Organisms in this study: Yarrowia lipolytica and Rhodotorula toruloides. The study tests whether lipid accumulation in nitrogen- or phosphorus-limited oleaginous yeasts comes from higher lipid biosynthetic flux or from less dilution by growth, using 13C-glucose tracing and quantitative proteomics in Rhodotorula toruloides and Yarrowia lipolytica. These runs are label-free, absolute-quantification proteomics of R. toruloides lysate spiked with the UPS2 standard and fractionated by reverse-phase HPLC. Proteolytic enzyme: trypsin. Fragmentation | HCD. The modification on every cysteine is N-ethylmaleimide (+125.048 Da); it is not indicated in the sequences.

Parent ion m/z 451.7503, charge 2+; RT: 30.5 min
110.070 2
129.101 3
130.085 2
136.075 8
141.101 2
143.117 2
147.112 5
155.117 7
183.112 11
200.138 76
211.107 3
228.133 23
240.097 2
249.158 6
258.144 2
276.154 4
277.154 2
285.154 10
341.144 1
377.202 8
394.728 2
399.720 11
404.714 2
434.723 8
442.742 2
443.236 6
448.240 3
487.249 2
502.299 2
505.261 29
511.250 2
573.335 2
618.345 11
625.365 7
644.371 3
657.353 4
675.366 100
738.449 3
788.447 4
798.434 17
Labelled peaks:
  147.112 y1+ +K
  276.154 y2+ +E
  377.202 y3+ +T
  448.240 y4+ +A
  505.261 y5+ +G
  618.345 y6+ +I
  675.366 y7+ +G
  788.447 y8+ +L
  394.728 y8++
  228.133 b2+ +NL
  285.154 b3+ +G
  129.101 y1-H2O+
  130.085 y1-NH3+
  258.144 y2-H2O+
  487.249 y5-H2O+
  657.353 y7-H2O+
  211.107 b2-NH3+
  200.138 a2+
  442.742 p-H2O++
  443.236 p-NH3++
Peptide: NLGIGATEK
Probability correct: 99%
PTMs: none
Theoretical neutral mass: 901.4869 Da
Backbone bonds with an ion: 8 of 8
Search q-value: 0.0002